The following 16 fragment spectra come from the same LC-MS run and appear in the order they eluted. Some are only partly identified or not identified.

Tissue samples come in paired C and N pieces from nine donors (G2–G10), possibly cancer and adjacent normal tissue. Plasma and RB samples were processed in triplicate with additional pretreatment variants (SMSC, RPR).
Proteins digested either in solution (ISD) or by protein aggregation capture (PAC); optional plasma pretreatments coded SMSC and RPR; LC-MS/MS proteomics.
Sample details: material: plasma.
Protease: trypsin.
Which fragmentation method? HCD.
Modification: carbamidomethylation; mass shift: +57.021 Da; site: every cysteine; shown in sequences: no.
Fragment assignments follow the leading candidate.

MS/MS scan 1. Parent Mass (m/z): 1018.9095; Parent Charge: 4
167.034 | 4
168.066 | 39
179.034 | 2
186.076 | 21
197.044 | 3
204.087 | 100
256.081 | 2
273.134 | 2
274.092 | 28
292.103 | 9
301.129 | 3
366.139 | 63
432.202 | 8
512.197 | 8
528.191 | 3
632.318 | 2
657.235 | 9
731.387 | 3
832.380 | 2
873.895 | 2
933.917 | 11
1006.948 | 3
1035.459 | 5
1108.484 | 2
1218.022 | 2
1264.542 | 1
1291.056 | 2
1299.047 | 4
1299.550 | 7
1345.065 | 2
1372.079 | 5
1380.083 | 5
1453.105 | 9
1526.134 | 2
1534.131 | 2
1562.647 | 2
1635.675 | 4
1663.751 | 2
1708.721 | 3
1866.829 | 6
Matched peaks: HexNAc = 204.087, HexHexNAc = 366.139, HexNAc-2H2O = 168.066, NeuAc-H2O = 274.092, HexNAc-H2O = 186.076, Y1(2+) = 933.917, HexHexNAcNeuAc = 657.235, NeuAc = 292.103, HexHexNAcFuc = 512.197, y3 = 432.202, Y1 = 1866.829, Y2(2+) = 1035.459, b2 = 301.129, Y1+Fuc(2+) = 1006.948, Hex2HexNAc = 528.191, y6 = 731.387, y5 = 632.318, Y2+Fuc(2+) = 1108.484, Y0(2+) = 832.380, a2 = 273.134, Y0 = 1663.751
Call: HYTNSSQDVTVPCR, glycosylated (about 2409 Da of glycan, composition uncertain)
Est. probability: 90%
Could also be: none

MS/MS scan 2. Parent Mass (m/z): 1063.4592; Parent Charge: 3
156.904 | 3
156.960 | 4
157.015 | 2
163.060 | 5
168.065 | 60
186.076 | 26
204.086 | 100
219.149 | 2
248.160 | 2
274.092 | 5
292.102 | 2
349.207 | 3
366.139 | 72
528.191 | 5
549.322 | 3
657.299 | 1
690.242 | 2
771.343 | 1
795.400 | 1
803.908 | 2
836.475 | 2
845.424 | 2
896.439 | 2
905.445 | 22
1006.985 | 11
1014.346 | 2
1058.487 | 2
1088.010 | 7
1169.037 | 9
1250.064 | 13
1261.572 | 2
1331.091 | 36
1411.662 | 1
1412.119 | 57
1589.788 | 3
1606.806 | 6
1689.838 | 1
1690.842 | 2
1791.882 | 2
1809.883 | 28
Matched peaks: HexNAc = 204.086, HexHexNAc = 366.139, HexNAc-2H2O = 168.065, Y1 = 1809.883, HexNAc-H2O = 186.076, Y1(2+) = 905.445, Y5(2+) = 1250.064, Y2(2+) = 1006.985, Y4(2+) = 1169.037, Y3(2+) = 1088.010, Y0 = 1606.806, Hex2HexNAc = 528.191, y3 = 349.207, y5 = 549.322, Y0(2+) = 803.908, a2 = 219.149, y2 = 248.160, y8 = 836.475, b10 = 1058.487, b6 = 657.299, b7 = 771.343
Call: FVEGSHNSTVSLTTK with an N-glycan of about 1582 Da, composition not settled
Est. probability: 90%
Could also be: none

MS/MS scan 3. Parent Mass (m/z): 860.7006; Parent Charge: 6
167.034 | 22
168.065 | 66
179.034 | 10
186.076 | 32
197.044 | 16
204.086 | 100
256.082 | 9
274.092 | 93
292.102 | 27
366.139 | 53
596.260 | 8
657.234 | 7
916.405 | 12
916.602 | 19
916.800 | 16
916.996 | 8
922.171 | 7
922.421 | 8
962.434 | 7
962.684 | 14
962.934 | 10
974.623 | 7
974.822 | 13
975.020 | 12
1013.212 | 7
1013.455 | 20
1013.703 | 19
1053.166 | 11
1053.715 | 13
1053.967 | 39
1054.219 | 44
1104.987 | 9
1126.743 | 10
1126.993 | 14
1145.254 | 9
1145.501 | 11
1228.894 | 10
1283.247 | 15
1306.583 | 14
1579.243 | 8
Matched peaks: none
Call: unassigned

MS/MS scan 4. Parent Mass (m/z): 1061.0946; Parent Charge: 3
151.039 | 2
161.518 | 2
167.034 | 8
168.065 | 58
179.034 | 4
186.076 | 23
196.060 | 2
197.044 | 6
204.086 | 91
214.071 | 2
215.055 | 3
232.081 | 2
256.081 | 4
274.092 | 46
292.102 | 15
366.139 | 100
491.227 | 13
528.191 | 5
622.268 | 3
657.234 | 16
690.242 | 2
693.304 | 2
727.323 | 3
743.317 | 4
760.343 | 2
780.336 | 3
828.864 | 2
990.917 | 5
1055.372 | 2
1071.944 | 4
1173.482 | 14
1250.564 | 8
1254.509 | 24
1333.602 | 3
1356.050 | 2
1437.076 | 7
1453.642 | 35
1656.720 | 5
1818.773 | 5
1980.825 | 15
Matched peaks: HexHexNAc = 366.139, HexNAc = 204.086, HexNAc-2H2O = 168.065, Y1 = 1453.642, HexNAc-H2O = 186.076, Y4 = 1980.825, y4 = 491.227, Y0 = 1250.564, Hex2HexNAc = 528.191, Y3 = 1818.773, Y2 = 1656.720, Y4(2+) = 990.917, b7-17 = 743.317, Y5(2+) = 1071.944, y5 = 622.268, Y1(2+) = 727.323, y7 = 780.336, y6 = 693.304, Y2(2+) = 828.864, b7 = 760.343
Call: LGNWSAMPSCK plus an N-glycan near 1931 Da; its composition is open
Est. probability: 90%
Could also be: none

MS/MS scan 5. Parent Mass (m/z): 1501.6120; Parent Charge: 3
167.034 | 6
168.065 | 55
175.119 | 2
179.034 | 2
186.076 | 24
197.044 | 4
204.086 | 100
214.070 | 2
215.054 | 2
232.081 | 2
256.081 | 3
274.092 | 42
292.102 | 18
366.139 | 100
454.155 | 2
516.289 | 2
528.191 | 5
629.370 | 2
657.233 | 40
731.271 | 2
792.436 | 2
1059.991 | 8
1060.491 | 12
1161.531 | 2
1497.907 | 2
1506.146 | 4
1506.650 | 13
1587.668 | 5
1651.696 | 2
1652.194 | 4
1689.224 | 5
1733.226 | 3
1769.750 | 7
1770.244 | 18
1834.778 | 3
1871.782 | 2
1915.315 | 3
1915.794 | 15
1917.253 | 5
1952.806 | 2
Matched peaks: HexNAc = 204.086, HexHexNAc = 366.139, HexNAc-2H2O = 168.065, NeuAc-H2O = 274.092, HexHexNAcNeuAc = 657.233, HexNAc-H2O = 186.076, NeuAc = 292.102, Y1(2+) 13C = 1060.491, Y1(2+) = 1059.991, Hex2HexNAc = 528.191, y4 = 516.289, y5 = 629.370, Y2(2+) = 1161.531, y1 = 175.119, y6 = 792.436
Call: QDQCIYNTTYLNVQR with an N-glycan of about 2587 Da, composition not settled
Est. probability: 90%
Could also be: none

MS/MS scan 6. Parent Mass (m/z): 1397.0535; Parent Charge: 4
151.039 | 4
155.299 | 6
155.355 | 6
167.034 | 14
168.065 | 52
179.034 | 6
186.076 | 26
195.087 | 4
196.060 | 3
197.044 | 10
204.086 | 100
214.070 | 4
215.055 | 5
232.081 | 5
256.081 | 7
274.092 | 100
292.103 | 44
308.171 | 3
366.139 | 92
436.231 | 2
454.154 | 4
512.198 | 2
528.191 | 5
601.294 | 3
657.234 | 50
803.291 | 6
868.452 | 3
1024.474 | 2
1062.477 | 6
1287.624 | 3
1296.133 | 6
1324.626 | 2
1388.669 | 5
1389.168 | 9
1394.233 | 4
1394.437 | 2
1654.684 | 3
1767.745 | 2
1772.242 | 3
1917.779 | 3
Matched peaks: none
Call: unidentified

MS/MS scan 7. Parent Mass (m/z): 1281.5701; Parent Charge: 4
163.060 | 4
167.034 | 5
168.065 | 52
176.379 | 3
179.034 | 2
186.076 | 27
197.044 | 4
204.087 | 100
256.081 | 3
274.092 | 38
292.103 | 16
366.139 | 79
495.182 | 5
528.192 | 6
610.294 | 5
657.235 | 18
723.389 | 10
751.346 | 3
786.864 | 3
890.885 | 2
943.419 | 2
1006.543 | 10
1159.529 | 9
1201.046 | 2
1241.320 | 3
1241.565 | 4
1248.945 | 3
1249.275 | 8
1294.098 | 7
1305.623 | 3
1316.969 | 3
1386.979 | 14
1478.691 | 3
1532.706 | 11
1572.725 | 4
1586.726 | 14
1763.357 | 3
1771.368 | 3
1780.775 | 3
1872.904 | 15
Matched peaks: none
Call: no reliable match

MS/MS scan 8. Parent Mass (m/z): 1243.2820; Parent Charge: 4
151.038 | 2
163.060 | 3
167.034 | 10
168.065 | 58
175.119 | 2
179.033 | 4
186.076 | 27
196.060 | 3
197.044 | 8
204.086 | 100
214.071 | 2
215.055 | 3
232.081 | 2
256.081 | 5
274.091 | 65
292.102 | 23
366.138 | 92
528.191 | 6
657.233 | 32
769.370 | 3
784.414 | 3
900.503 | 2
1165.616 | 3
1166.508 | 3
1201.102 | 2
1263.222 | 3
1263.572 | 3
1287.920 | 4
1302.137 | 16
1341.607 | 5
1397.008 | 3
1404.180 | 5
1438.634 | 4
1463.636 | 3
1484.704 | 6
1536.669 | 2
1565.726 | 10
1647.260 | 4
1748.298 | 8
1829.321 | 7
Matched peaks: none
Call: no confident match

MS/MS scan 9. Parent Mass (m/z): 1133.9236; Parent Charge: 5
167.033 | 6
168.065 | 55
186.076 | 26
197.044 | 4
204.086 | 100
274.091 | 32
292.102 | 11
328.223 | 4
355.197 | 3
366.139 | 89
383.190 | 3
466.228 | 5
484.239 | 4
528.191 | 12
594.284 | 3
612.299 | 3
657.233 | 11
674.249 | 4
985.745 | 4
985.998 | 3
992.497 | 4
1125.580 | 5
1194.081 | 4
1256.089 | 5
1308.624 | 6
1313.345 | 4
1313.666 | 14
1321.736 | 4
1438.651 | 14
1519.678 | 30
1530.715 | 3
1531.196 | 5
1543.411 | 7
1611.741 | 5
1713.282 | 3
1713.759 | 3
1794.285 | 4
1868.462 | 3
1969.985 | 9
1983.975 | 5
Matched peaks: none
Call: no reliable match

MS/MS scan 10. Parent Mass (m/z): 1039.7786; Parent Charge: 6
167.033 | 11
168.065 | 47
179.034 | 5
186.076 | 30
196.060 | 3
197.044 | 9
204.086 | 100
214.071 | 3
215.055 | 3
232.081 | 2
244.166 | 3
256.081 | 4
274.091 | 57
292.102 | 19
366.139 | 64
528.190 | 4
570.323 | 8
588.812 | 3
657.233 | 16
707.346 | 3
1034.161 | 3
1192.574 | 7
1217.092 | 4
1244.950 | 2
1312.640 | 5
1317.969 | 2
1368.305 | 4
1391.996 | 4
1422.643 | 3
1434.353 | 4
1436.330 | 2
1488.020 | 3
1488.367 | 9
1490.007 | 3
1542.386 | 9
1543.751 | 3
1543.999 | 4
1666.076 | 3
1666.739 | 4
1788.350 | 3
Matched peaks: none
Call: unknown

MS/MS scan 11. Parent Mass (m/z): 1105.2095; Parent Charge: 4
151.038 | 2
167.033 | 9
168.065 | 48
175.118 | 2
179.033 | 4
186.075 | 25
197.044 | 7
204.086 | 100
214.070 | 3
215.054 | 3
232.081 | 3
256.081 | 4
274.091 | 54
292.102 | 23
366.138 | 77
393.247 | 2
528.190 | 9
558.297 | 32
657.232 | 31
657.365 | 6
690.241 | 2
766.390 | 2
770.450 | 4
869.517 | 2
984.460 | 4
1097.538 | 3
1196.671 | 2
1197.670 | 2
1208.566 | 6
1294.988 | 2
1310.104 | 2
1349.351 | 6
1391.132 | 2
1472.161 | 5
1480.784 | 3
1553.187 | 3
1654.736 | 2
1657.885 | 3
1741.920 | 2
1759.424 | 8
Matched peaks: HexNAc = 204.086, HexHexNAc = 366.138, NeuAc-H2O = 274.091, HexNAc-2H2O = 168.065, HexHexNAcNeuAc = 657.232, HexNAc-H2O = 186.075, NeuAc = 292.102, Hex2HexNAc = 528.190, y11-17 = 1208.566, Y4(2+) = 1472.161, y9 = 984.460, Y5(2+) = 1553.187, y10 = 1097.538, y7 = 766.390, Y2(2+) = 1310.104, y3 = 393.247, Y3(2+) = 1391.132
Call: TLN(+2204.77)QSSDELQLSMGNAMFVK
Est. probability: 90%
Could also be: none
Modified residues: an N-glycan of composition HexNAc4Hex5NeuAc2 on N3 | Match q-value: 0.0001 | Stretches of unproven order: T1-Q10, S12-M13, G14-M17, F18-K20

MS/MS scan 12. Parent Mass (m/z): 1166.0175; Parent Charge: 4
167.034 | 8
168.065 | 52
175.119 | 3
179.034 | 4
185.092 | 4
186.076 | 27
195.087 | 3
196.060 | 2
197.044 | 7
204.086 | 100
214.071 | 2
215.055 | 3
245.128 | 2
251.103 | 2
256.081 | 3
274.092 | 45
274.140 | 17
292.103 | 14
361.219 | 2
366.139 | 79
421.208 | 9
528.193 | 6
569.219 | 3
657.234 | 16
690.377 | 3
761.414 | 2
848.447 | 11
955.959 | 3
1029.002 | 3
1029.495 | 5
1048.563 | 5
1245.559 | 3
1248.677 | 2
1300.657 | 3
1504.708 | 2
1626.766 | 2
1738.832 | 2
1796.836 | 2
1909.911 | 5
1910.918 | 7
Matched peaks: none
Call: not identified

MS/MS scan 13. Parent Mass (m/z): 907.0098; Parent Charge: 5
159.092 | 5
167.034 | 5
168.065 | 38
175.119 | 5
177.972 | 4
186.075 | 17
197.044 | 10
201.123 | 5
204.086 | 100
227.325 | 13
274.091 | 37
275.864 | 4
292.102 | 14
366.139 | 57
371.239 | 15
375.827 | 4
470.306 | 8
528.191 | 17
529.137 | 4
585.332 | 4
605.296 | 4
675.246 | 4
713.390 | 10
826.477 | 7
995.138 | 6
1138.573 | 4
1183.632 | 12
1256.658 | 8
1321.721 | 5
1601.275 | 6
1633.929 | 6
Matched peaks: HexNAc = 204.086, HexHexNAc = 366.139, HexNAc-2H2O = 168.065, NeuAc-H2O = 274.091, HexNAc-H2O = 186.075, Hex2HexNAc = 528.191, y3 = 371.239, NeuAc = 292.102, Y1(2+) = 1183.632, y6 = 713.390, Y1+Fuc(2+) = 1256.658, y4 = 470.306, y7 = 826.477, y14 = 1633.929, LS internal = 201.123, y1 = 175.119, y5 = 585.332
Call: VSNQTLSLFFTVLQDVPVR plus an N-glycan near 2368 Da; its composition is open
Est. probability: 90%
Could also be: none

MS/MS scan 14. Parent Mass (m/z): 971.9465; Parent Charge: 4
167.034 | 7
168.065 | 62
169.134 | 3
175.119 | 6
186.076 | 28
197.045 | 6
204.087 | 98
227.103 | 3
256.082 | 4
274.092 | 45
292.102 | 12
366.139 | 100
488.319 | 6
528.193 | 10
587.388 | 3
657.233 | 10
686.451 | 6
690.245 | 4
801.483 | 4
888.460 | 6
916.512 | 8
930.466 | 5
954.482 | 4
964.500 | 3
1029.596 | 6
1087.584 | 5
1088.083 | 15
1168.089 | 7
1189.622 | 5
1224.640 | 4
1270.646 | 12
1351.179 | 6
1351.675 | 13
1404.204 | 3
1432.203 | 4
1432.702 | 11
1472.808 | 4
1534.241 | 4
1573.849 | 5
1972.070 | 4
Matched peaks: HexHexNAc = 366.139, HexNAc = 204.087, HexNAc-2H2O = 168.065, NeuAc-H2O = 274.092, HexNAc-H2O = 186.076, Y4(2+) 13C = 1351.675, NeuAc = 292.102, Y5(2+) 13C = 1432.702, Hex2HexNAc = 528.193, HexHexNAcNeuAc = 657.233, y8 = 916.512, y4 = 488.319, y6 = 686.451, y9 = 1029.596, y1 = 175.119, Y4(2+) = 1351.179, Y1(2+) = 1087.584, y14 = 1573.849, Y5(2+) = 1432.203, y7 = 801.483, y13 = 1472.808, y5 = 587.388
Call: AVN(+1913.68)ITSENLIDDVVSLIR
Est. probability: 90%
Could also be: none
Modified residues: an N-glycan of composition HexNAc4Hex5NeuAc1 on N3 | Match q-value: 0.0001 | Stretches of unproven order: A1-I4, S6-L9, S15-I17

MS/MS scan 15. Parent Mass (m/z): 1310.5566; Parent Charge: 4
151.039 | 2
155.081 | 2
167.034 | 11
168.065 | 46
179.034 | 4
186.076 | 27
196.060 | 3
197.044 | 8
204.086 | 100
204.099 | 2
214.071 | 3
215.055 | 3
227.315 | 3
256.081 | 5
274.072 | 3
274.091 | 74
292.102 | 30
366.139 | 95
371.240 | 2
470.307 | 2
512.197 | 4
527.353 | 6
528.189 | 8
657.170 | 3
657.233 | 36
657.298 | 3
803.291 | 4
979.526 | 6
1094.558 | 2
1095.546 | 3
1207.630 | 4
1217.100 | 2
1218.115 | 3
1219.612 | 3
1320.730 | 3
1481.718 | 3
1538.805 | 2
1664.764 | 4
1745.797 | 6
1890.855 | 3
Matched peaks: HexNAc = 204.086, HexHexNAc = 366.139, NeuAc-H2O = 274.091, HexNAc-2H2O = 168.065, HexHexNAcNeuAc = 657.233, NeuAc = 292.102, HexNAc-H2O = 186.076, Hex2HexNAc = 528.189, y5 = 527.353, y9 = 979.526, y11 = 1207.630, HexHexNAcFuc = 512.197, Y1(2+) = 1218.115, Y4(2+) = 1481.718, y12 = 1320.730, y14 = 1538.805, y10 = 1094.558, PG internal = 155.081
Call: AFITN(+3007.06)FSMIIDGMTYPGIIK
Est. probability: 90%
Could also be: none
Modified residues: an N-glycan of composition HexNAc5Hex6Fuc1NeuAc3 on N5 | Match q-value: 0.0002 | Stretches of unproven order: A1-F6, S7-M8, G12-Y15, P16-K20

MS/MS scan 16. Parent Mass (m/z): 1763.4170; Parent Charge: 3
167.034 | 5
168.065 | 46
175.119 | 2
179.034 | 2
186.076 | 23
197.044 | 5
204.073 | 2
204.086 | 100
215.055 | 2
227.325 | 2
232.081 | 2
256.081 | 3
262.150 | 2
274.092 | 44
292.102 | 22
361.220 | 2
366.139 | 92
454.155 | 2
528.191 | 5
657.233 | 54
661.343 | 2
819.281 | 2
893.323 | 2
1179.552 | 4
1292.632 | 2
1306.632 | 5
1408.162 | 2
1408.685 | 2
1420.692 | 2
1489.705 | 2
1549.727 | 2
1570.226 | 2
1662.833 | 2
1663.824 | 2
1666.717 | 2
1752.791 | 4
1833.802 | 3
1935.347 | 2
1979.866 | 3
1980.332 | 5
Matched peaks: HexNAc = 204.086, HexHexNAc = 366.139, HexHexNAcNeuAc = 657.233, HexNAc-2H2O = 168.065, NeuAc-H2O = 274.092, HexNAc-H2O = 186.076, NeuAc = 292.102, Hex2HexNAc = 528.191, Y1(2+) = 1306.632, y9 = 1179.552, Y4(2+) = 1570.226, y2 = 262.150, y10 = 1292.632, y11 = 1420.692, y12 = 1549.727, y3 = 361.220, y1 = 175.119, y13 13C = 1663.824, y5 = 661.343, Y2(2+) = 1408.162, y13 = 1662.833
Call: MLNTSSLLEQLNEQFNWVSR plus an N-glycan near 2879 Da; its composition is open
Est. probability: 90%
Could also be: none